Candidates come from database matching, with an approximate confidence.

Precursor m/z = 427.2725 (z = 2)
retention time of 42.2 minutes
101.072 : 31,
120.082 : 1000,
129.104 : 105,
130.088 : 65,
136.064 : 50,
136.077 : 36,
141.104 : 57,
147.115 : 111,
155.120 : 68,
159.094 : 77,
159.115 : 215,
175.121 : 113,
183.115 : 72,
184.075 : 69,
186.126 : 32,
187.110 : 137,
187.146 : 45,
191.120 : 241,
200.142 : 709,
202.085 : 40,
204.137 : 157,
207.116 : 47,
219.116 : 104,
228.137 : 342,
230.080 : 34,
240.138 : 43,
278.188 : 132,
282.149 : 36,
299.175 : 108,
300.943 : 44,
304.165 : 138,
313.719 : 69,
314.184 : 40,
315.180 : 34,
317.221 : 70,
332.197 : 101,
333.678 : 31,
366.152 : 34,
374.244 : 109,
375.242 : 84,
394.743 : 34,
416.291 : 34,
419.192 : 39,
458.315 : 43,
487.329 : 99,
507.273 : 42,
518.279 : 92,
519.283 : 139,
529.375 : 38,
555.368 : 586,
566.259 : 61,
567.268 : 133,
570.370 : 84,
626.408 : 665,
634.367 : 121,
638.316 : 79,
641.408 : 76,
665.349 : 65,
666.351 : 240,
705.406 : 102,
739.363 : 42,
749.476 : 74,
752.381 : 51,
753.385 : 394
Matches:
1) NIAPGLIR 95%
PTMs: none
Formula: C38H68N12O10
Calculated monoisotopic mass: 852.5181 Da
Error: +14.4 ppm
Bonds covered: 4 of 7
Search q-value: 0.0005
Precursor neutral mass: 852.530 Da
Peak labels:
101.072 : 31 "?",
120.082 : 1000 "?",
129.104 : 105 "?",
130.088 : 65 "?",
136.064 : 50 "?",
136.077 : 36 "?",
141.104 : 57 "?",
147.115 : 111 "?",
155.120 : 68 "?",
159.094 : 77 "?",
159.115 : 215 "?",
175.121 : 113 "y1",
183.115 : 72 "?",
184.075 : 69 "?",
186.126 : 32 "?",
187.110 : 137 "?",
187.146 : 45 "?",
191.120 : 241 "?",
200.142 : 709 "a2",
202.085 : 40 "?",
204.137 : 157 "?",
207.116 : 47 "?",
219.116 : 104 "?",
228.137 : 342 "b2",
230.080 : 34 "?",
240.138 : 43 "?",
278.188 : 132 "y5++",
282.149 : 36 "b3-NH3",
299.175 : 108 "b3",
300.943 : 44 "?",
304.165 : 138 "?",
313.719 : 69 "?",
314.184 : 40 "?",
315.180 : 34 "?",
317.221 : 70 "?",
332.197 : 101 "?",
333.678 : 31 "?",
366.152 : 34 "?",
374.244 : 109 "?",
375.242 : 84 "?",
394.743 : 34 "?",
416.291 : 34 "?",
419.192 : 39 "?",
458.315 : 43 "y4",
487.329 : 99 "?",
507.273 : 42 "?",
518.279 : 92 "?",
519.283 : 139 "?",
529.375 : 38 "?",
555.368 : 586 "y5",
566.259 : 61 "?",
567.268 : 133 "?",
570.370 : 84 "?",
626.408 : 665 "y6",
634.367 : 121 "?",
638.316 : 79 "?",
641.408 : 76 "?",
665.349 : 65 "?",
666.351 : 240 "?",
705.406 : 102 "?",
739.363 : 42 "?",
749.476 : 74 "?",
752.381 : 51 "?",
753.385 : 394 "?"
Further peaks fit a co-eluting peptide: FAM(ox)IGLGK [z=2] - 147.115 y1, 204.137 y2, 219.116 b2, 317.221 y3, 366.152 b3, 374.244 y4, 487.329 y5, 634.367 y6, 705.406 y7

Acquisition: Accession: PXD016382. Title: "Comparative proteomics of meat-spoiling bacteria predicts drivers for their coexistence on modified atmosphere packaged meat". Conditions of this sample: material: bacterial cells; medium: meat simulation medium; time: exponential growth phase. enzyme=trypsin. Spectra from Q Exactive HF-X, fragmentation method HCD.